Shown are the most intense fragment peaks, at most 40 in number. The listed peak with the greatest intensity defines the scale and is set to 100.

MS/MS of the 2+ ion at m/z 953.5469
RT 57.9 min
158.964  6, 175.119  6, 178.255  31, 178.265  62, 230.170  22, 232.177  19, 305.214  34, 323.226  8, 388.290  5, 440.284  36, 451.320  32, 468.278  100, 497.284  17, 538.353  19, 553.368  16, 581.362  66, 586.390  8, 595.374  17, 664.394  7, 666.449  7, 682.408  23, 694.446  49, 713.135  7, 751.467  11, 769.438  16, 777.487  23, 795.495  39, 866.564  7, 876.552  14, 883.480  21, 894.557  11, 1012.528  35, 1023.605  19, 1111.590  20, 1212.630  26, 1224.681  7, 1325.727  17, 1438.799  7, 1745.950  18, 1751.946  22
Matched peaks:
- 451.32: y1 +K[TMTpro]
- 538.35: y2 +S
- 595.37: y3 +G
- 682.41: y4 +S
- 769.44: y5 +S
- 883.48: y6 +N
- 1012.53: y7 +E
- 1111.59: y8 +V
- 1212.63: y9 +T
- 1325.73: y10 +L
- 1438.80: y11 +I
- 468.28: b1 +[TMTpro]-Y
- 581.36: b2 +I
- 694.45: b3 +L
- 795.50: b4 +T
- 894.56: b5 +V
- 1023.61: b6 +E
- 1224.68: b8 +NS
- 664.39: y4-H2O
- 777.49: b4-H2O
- 876.55: b5-H2O
- 440.28: a1
- 553.37: a2
- 666.45: a3
- 866.56: a5
- 305.21: intact tag
Candidate: [TMTpro]-YILTVENSSGSK[TMTpro] - 0.99
Mods: a TMTpro tag on the N-terminus and a TMTpro tag on K12; Intensity explained: 73%; Bonds covered: 11 of 11; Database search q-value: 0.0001; From protein: Titin (Ttn, A2ASS6); Measured neutral mass: 1905.079 Da; Order not fixed by the main ion series: none

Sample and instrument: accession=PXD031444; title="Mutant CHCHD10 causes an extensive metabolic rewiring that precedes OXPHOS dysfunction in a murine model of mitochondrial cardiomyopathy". Sample origin: Mus musculus. Experimental condition: material: heart. Digestion of the proteins employed trypsin. The peptide ions were fragmented by HCD; the mass spectrometer was Orbitrap Fusion Lumos.